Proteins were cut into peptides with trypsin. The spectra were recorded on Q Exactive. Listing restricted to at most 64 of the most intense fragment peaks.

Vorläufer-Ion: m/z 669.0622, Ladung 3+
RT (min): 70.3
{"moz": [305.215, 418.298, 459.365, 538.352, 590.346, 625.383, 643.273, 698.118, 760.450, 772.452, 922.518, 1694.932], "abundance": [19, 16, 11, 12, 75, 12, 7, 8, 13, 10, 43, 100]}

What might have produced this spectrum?
#1 [+304.2071]-LGDLGLGRFFSSK[+304.2071] [0.99]

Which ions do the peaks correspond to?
{"y(2)+": 538.352, "y(3)+": 625.383, "y(4)+": 772.452, "b(1)+": 418.298, "b(3)+": 590.346, "b(5)+": 760.450, "whole tag": 305.215}